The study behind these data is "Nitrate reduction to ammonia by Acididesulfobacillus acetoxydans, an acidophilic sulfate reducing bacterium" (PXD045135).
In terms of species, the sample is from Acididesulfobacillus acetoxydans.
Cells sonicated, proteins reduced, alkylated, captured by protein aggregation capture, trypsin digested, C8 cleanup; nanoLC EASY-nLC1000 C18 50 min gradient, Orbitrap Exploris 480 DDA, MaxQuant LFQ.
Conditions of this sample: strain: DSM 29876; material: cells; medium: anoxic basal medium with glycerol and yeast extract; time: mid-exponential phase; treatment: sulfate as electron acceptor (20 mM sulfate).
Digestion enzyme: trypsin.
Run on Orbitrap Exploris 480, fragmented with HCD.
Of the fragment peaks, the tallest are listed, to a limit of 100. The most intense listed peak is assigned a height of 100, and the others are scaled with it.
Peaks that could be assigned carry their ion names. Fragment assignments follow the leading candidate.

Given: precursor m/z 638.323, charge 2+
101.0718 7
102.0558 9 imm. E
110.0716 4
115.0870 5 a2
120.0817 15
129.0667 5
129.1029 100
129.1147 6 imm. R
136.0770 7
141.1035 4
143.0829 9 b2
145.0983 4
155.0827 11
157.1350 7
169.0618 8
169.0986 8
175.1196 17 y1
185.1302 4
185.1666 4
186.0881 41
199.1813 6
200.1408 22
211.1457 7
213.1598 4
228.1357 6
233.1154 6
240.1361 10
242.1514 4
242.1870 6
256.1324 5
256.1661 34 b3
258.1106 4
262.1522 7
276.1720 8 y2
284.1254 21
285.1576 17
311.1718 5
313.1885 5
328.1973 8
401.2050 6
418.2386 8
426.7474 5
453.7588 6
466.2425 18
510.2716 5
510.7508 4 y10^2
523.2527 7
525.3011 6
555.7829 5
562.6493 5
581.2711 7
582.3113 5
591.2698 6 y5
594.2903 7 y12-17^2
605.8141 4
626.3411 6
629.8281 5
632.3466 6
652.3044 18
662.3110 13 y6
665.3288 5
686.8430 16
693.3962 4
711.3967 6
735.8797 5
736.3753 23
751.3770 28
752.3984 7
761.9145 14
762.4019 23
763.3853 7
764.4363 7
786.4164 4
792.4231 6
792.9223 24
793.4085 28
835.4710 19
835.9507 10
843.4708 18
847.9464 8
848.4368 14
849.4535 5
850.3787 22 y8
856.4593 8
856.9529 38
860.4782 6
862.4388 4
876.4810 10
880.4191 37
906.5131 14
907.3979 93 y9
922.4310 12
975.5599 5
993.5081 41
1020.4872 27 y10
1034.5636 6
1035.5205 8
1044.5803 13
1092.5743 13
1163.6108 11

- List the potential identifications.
  AALLGGMAEGETR (confidence 99%)

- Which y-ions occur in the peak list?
  y1, y2, y5, y6, y8, y9 and y10.

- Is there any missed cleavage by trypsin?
  No missed cleavages.

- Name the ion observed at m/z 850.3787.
  At m/z 850.3787: y8, corresponding to the last 8 residues (GMAEGETR), charge 1+.

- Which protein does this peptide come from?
  3-phosphoshikimate 1-carboxyvinyltransferase (aroA, A0A8S0W8S4), residues 28 to 40.